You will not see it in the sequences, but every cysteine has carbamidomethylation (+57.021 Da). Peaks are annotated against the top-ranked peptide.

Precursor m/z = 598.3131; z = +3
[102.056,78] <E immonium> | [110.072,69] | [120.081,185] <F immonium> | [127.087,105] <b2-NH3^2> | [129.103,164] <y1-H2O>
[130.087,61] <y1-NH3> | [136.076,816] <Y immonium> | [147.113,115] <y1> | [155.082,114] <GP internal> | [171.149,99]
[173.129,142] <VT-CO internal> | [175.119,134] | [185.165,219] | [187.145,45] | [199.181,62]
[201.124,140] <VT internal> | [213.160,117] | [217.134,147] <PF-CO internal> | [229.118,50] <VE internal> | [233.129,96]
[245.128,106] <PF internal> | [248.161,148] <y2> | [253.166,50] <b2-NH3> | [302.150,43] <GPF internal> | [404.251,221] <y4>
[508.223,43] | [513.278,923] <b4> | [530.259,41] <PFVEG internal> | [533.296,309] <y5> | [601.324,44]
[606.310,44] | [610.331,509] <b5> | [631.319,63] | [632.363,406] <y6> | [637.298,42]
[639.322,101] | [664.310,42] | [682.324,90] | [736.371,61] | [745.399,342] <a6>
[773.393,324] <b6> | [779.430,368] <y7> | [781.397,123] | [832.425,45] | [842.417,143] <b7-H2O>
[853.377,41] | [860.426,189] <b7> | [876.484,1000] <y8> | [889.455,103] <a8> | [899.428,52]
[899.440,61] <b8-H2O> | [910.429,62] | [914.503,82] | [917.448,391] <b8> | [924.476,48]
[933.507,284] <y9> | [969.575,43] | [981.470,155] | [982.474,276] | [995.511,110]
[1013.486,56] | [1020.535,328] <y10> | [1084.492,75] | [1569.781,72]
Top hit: IRQDPYSGPFVEGVTK [very strong, 99%]
Elemental formula: C81H125N21O25
Theoretical neutral mass: 1791.9155 Da
Precursor error: +1.1 ppm
Cleavages seen: 11 of 15
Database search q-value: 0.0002
From protein: Kinesin-like protein (Tb08.26A17.630, Q57XC6)
Position in protein: 280-295

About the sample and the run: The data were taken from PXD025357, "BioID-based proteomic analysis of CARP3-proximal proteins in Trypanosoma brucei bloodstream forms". Species sampled: Trypanosoma brucei. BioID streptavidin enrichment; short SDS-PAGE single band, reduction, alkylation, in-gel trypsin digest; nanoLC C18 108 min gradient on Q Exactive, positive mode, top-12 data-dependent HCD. Conditions of this sample: material: cells; time: bloodstream form. The peptides come from proteins digested with trypsin. Mass spectrometer used: Q Exactive. Where isotope peaks gave a fragment's charge, it was converted to its singly charged m/z.